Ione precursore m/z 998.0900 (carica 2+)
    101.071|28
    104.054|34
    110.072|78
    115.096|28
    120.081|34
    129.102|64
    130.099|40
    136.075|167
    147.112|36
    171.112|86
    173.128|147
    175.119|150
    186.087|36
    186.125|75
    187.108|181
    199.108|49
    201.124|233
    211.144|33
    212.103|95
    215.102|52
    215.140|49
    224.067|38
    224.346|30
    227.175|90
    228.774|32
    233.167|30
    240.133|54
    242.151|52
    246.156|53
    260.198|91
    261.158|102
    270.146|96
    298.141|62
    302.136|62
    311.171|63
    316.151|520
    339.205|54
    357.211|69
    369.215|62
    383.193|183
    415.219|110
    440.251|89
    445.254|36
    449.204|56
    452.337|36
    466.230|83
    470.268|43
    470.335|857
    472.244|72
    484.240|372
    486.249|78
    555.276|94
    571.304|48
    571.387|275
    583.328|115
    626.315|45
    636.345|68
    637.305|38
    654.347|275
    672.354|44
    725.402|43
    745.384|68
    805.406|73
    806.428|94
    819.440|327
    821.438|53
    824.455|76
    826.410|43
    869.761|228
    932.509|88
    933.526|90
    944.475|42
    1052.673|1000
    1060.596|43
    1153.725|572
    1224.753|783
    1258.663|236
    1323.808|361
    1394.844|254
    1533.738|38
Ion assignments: {"147.11": "y1 +K", "260.20": "y2 +I", "470.34": "y4 +PI", "571.39": "y5 +T", "1052.67": "y10", "1153.73": "y11 +T", "1224.75": "y12 +A", "1323.81": "y13 +V", "1394.84": "y14 +A", "201.12": "b2 +TV", "316.15": "b3 +D", "415.22": "b4 +V", "672.35": "b7 +SVA", "129.10": "y1-H2O", "298.14": "b3-H2O", "484.24": "b5-H2O", "654.35": "b7-H2O", "824.46": "b9-H2O", "173.13": "a2", "171.11": "internal-VA", "187.11": "internal-VS", "199.11": "internal-TP", "211.14": "internal-PI", "215.10": "internal-VD", "215.14": "internal-IT", "227.18": "internal-LI", "242.15": "internal-AVA", "270.15": "internal-ATP", "302.14": "internal-DVS", "357.21": "internal-VSVA", "369.22": "internal-VATP"}
Proposed peptides:
1. TVDVSVAVATPTGLITPIIK (0.99)
Mods: none | Intensity explained: 65% | Protein match: Dihydrolipoamide acetyltransferase component of pyruvate dehydrogenase complex (Tb10.6k15.3080, Q38AK7) | Organism: Trypanosoma brucei | Measured neutral mass: 1994.165 Da

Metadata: The sample is from Trypanosoma brucei. Conditions of this sample: material: cells; time: bloodstream form. The digesting enzyme was trypsin. Spectra were acquired on Q Exactive. Multiply charged fragments may be listed at their singly charged m/z, since the data were charge-deconvoluted.